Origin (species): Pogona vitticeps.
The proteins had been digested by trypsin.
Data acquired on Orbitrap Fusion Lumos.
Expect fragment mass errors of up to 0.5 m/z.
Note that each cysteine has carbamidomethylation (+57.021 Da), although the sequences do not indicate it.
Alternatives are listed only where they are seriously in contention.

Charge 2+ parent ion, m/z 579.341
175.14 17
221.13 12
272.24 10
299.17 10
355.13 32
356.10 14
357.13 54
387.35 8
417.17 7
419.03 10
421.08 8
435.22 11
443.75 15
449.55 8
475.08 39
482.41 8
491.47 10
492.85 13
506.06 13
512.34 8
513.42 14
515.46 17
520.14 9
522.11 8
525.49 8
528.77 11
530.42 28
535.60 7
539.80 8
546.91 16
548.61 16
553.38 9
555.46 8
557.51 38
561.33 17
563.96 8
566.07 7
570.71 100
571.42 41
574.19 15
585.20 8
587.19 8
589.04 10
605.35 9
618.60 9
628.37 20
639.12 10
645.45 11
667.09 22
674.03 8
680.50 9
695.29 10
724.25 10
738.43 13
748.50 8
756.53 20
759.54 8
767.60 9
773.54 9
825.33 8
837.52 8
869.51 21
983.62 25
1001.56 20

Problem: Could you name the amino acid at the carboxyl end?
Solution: Arginine [R].

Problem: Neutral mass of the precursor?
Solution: Evaluating 2 × (m/z − 1.00728) gives 1156.667 Da.

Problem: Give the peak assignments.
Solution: 175.14 = y1, 530.42 = y4, 645.45 = y5, 773.54 = y6, 387.35 = y6++, 272.24 = b3, 628.37 = b6, 983.62 = b9, 512.34 = y4-H2O, 869.51 = y7-NH3, 513.42 = b5 or y4-NH3, 570.71 = parent-H2O++

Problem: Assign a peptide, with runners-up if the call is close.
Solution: TGILQDAKRR
Match confidence: 0.99
Other possibilities: nothing close

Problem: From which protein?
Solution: Synaptopodin-2 isoform X1 (SYNPO2, A0A6J0SQE1), residues 689 to 698.

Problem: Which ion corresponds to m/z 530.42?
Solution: The peak at m/z 530.42 comes from y4, that is, the last 4 residues (AKRR), charge 1+.

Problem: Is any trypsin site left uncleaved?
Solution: No cut occurred after K8 and R9, so the count is 2.